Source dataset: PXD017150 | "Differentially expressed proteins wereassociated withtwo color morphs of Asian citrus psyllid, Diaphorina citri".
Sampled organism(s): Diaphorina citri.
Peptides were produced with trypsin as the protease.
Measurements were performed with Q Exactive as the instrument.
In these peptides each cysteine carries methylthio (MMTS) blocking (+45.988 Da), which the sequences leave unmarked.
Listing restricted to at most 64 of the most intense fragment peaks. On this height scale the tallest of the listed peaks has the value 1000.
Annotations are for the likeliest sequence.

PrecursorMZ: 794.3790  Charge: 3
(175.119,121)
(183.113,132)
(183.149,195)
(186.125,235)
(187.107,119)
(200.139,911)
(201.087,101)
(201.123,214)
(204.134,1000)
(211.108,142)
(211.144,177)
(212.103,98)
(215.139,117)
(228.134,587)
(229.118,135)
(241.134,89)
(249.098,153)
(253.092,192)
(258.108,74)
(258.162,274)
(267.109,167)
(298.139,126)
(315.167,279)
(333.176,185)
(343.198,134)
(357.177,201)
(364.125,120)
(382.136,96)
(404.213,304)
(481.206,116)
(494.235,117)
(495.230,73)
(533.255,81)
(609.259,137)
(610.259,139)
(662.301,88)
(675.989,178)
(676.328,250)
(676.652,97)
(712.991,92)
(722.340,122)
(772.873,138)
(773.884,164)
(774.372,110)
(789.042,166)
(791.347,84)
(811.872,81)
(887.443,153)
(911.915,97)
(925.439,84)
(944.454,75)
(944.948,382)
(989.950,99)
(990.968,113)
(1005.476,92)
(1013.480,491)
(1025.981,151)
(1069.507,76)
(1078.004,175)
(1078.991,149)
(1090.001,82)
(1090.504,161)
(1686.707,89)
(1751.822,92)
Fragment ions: 204.134 -> y2, 333.176 -> y3, 404.213 -> y4, 533.255 -> y5, 662.301 -> y6, 791.347 -> y7, 772.873 -> y13^2, 944.454 -> y16^2, 228.134 -> b2, 357.177 -> b3, 494.235 -> b4, 609.259 -> b5, 722.340 -> b6, 186.125 -> y2-H2O, 187.107 -> y2-NH3, 315.167 -> y3-H2O, 211.108 -> b2-NH3, 200.139 -> a2, 258.108 -> AEG internal, 364.125 -> EHD-H2O internal, 382.136 -> EHD internal, 481.206 -> HDID internal
Shortlist:
1. NLEHDIDNIREQLEEEAEGK: 0.99
Formula: C98H157N29O40 | Calculated mass: 2380.1143 Da | Explained intensity: 45% | Backbone bonds with an ion: 12 of 19 | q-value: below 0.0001 | Source protein: Myosin heavy chain, muscle-like (LOC103520899, A0A3Q0JGS7) | Protein positions: 295-314 | Measured neutral mass: 2380.115 Da | Order not fixed by the main ion series: N1-L2, N8-L13, G19-K20